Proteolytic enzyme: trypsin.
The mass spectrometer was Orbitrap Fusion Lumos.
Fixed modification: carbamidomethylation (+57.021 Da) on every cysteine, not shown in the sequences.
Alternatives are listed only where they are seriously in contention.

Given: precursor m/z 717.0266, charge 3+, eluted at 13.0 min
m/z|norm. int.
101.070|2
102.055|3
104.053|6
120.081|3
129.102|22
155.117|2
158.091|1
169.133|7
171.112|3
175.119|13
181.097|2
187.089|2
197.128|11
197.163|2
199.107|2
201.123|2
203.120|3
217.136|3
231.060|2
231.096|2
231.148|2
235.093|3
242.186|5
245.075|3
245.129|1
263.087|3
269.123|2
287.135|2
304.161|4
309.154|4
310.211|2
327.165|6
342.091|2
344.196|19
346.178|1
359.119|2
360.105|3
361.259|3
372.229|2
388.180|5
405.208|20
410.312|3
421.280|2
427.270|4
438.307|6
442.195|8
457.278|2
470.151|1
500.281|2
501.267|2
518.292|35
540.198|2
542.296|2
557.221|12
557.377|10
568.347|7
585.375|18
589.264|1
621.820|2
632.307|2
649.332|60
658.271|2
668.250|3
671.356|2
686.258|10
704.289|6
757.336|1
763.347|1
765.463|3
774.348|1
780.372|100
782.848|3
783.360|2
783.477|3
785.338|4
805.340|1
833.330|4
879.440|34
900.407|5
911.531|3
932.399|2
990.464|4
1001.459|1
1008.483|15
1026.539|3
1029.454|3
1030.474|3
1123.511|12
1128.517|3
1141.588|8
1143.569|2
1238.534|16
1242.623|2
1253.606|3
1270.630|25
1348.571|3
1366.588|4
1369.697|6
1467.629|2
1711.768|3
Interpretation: KLPVFPTQDDEVMMLTER - 99%
PTMs: none | Molecular formula: C94H153N23O30S2 | Precursor mass error: -0.7 ppm | Backbone bonds with an ion: 15 of 17 | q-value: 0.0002 | Stretches of unproven order: K1-L2, P3-V4
What each peak is: 101.070 is imm(Q) | 102.055 is imm(E) | 104.053 is imm(M) | 120.081 is imm(F) | 158.091 is y_1-NH3 | 169.133 is internal PV-CO | 171.112 is internal PT-CO | 175.119 is y_1 | 181.097 is internal PT-H2O | 197.128 is internal PV | 199.107 is internal PT | 231.060 is internal DD | 231.096 is internal TE | 235.093 is internal MM-CO | 242.186 is b_2 | 245.075 is internal DE | 245.129 is internal FP | 263.087 is internal MM | 287.135 is y_2-NH3 | 304.161 is y_2 | 309.154 is internal PTQ-H2O | 310.211 is internal LPV | 327.165 is internal PTQ | 342.091 is internal DDE-H2O | 344.196 is internal PVF | 346.178 is internal FPT | 359.119 is internal QDD | 360.105 is internal DDE | 388.180 is y_3-NH3 | 405.208 is y_3 | 410.312 is a_4 | 421.280 is b_4-NH3 | 438.307 is b_4 | 442.195 is internal PTQD | 457.278 is internal LPVF | 500.281 is y_4-H2O | 501.267 is y_4-NH3 | 518.292 is y_4 | 542.296 is internal PVFPT | 557.221 is internal PTQDD | 557.377 is a_5 | 568.347 is b_5-NH3 | 585.375 is b_5 | 632.307 is y_5-NH3 | 649.332 is y_5 | 686.258 is internal PTQDDE | 763.347 is y_6-NH3 | 765.463 is b_7-H2O | 780.372 is y_6 | 782.848 is y_13(2+) | 783.477 is b_7 | 879.440 is y_7 | 911.531 is b_8 | 990.464 is y_8-H2O | 1008.483 is y_8 | 1123.511 is y_9 | 1141.588 is b_10 | 1238.534 is y_10 | 1253.606 is b_11-NH3 | 1270.630 is b_11 | 1366.588 is y_11 | 1369.697 is b_12 | 1467.629 is y_12 | 1711.768 is y_14